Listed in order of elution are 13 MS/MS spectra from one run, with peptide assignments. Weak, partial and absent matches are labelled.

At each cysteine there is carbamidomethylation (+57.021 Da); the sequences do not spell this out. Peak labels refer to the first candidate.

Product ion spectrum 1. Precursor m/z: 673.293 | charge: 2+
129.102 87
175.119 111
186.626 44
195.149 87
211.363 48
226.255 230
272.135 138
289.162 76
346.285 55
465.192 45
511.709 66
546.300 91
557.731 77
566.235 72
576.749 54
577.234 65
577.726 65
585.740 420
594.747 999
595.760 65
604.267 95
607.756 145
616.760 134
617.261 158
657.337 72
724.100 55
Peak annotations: -
Suggested sequence: no peptide assigned
Precursor neutral mass: 1344.571 Da

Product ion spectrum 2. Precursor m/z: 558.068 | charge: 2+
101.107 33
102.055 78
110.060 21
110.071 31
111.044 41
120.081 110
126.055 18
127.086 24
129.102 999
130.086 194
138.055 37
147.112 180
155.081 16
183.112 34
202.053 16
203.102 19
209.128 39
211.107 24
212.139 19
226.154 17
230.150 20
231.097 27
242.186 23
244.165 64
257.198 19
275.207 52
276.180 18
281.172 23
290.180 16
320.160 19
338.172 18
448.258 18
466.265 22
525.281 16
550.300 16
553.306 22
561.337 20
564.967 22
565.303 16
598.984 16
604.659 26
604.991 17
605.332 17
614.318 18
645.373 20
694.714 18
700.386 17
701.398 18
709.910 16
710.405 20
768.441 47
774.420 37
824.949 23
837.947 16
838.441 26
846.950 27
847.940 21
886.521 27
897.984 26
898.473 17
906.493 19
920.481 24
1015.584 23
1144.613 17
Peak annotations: -
Suggested sequence: no reliable match
Precursor neutral mass: 1114.121 Da

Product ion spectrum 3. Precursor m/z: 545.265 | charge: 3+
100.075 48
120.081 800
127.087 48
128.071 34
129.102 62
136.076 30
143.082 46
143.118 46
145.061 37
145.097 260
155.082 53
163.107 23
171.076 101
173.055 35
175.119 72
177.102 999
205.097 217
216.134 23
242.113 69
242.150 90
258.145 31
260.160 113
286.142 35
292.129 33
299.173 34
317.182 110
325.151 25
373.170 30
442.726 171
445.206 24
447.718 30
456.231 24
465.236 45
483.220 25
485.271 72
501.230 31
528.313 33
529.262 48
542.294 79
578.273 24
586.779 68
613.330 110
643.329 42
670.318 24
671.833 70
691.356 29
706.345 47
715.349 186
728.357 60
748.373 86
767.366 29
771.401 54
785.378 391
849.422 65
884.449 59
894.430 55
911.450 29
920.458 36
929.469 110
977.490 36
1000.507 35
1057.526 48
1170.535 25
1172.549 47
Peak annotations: -
Suggested sequence: not identified
Precursor neutral mass: 1632.773 Da

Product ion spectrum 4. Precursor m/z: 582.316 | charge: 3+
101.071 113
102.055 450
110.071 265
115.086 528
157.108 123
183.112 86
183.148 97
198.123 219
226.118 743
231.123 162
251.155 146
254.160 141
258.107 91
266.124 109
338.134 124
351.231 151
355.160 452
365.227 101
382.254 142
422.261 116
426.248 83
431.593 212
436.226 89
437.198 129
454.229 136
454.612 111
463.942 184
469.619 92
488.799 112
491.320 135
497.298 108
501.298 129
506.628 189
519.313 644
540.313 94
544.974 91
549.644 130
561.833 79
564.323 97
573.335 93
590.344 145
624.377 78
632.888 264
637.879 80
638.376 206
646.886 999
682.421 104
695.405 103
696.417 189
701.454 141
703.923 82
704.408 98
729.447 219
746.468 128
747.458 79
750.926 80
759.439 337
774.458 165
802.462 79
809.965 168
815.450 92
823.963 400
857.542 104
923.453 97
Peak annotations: -
Suggested sequence: not identified
Precursor neutral mass: 1743.926 Da

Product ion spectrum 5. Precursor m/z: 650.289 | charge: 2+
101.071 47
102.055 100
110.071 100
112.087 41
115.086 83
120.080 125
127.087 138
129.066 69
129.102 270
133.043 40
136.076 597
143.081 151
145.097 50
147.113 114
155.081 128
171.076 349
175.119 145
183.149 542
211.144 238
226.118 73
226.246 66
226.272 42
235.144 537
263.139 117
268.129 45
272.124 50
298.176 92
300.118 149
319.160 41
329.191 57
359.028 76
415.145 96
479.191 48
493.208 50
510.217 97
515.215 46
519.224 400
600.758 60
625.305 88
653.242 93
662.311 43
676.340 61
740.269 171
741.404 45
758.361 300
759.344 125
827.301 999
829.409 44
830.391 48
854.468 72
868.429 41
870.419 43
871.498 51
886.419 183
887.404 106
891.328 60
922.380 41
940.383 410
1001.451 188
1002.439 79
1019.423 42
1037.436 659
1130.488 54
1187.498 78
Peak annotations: -
Suggested sequence: none found
Precursor neutral mass: 1298.563 Da

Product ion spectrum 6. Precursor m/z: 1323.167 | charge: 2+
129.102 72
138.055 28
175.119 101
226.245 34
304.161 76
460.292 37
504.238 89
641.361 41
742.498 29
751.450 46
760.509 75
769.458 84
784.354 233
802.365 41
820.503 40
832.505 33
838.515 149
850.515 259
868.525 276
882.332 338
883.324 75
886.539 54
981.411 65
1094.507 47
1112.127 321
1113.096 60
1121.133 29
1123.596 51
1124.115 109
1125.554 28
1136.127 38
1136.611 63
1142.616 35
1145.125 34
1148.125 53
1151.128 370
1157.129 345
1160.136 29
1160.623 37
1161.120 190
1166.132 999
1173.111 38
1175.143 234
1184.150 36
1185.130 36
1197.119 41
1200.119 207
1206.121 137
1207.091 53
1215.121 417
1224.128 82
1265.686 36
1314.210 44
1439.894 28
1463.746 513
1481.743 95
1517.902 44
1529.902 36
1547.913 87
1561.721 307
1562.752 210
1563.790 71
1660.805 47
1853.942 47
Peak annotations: -
Suggested sequence: unidentified
Precursor neutral mass: 2644.319 Da

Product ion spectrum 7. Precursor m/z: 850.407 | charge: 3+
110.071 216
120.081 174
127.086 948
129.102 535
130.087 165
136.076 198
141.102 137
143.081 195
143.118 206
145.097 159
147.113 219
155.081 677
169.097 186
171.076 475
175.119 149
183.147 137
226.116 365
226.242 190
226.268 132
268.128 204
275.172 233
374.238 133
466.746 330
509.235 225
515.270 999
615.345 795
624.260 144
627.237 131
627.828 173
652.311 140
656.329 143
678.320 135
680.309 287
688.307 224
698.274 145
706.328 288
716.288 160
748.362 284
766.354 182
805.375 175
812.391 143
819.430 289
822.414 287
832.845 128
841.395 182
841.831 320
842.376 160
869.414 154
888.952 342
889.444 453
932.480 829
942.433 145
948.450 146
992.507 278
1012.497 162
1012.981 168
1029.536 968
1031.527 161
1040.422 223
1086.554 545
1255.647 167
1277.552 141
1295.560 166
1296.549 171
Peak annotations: -
Suggested sequence: unassigned
Precursor neutral mass: 2548.199 Da

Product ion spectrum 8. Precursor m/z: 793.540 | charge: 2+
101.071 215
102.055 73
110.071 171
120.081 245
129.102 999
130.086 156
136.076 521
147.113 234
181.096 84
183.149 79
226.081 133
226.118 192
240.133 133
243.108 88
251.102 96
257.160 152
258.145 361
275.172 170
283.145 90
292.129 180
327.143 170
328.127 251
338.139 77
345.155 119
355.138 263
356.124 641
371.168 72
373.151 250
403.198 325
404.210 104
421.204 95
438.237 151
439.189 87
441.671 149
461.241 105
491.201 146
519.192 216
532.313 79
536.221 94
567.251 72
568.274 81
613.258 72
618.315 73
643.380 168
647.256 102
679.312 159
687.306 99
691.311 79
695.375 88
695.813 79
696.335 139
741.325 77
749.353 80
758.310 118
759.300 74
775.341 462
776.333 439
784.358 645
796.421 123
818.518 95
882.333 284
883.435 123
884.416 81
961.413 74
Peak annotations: -
Suggested sequence: unidentified
Precursor neutral mass: 1585.065 Da

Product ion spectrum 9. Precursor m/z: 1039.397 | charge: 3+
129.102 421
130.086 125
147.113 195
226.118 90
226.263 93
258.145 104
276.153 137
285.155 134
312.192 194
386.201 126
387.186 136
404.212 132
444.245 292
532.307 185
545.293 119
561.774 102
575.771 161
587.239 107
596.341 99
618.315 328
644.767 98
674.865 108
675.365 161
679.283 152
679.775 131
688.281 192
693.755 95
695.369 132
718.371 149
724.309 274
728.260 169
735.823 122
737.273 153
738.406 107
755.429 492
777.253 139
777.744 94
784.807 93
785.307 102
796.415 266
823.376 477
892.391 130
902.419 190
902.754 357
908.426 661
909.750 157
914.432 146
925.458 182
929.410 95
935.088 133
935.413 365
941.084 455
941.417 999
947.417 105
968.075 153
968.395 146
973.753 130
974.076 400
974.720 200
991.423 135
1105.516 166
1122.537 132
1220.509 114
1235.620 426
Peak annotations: -
Suggested sequence: unassigned
Precursor neutral mass: 3115.169 Da

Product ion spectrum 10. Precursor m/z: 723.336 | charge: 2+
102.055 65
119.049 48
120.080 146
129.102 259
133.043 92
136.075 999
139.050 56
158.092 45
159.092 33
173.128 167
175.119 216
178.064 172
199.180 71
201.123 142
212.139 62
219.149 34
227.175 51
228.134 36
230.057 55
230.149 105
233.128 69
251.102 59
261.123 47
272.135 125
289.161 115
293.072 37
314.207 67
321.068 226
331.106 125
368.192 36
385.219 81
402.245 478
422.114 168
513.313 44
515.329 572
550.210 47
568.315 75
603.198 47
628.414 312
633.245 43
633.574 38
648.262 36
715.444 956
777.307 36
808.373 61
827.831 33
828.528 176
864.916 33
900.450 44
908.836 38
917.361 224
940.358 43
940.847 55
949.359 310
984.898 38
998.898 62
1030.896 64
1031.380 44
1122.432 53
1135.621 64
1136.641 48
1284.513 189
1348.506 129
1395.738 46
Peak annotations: -
Suggested sequence: unassigned
Precursor neutral mass: 1444.657 Da

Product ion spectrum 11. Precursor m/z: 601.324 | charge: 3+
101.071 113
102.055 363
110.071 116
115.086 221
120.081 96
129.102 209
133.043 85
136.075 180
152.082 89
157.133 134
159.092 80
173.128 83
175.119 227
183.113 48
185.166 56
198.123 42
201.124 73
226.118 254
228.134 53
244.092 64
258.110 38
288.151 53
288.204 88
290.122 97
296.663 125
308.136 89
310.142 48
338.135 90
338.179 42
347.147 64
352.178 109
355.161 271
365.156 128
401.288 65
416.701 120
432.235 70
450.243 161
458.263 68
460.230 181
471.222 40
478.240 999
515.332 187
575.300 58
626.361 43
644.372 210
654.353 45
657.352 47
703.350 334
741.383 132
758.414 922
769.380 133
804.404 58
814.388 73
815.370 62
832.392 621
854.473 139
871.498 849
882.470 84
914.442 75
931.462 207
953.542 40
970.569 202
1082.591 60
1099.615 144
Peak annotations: -
Suggested sequence: no confident match
Precursor neutral mass: 1800.950 Da

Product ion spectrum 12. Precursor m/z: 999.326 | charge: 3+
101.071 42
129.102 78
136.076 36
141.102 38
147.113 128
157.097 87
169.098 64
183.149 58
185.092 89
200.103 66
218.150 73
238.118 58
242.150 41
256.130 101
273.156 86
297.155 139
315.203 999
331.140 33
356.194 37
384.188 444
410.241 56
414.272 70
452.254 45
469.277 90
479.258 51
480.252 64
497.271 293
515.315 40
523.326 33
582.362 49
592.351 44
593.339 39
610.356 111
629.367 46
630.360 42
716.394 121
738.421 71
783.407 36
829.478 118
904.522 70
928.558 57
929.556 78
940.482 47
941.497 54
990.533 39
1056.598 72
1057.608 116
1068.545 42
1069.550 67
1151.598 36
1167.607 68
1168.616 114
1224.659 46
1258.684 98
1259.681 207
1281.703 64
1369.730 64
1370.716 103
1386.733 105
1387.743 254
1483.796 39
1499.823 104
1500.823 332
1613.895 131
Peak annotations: -
Suggested sequence: unassigned
Precursor neutral mass: 2994.956 Da

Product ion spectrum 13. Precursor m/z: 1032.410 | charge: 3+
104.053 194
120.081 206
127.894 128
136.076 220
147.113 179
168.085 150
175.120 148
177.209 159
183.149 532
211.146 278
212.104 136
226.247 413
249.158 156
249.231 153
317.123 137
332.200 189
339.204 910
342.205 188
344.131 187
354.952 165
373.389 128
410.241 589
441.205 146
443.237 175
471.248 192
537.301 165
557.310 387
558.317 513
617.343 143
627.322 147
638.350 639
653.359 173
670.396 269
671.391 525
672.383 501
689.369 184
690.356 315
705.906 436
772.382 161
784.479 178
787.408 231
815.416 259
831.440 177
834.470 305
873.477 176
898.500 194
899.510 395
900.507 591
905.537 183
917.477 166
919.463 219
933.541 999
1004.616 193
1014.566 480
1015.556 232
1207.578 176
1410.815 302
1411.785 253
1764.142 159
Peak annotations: -
Suggested sequence: unknown
Precursor neutral mass: 3094.208 Da

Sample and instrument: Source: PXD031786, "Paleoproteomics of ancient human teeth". Taxon: Homo sapiens. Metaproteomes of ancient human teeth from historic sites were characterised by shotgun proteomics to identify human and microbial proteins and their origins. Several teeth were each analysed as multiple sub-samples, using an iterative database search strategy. Experimental condition: material: ancient tooth. The protein sample was treated with trypsin for digestion. Instrument = Orbitrap Exploris 480.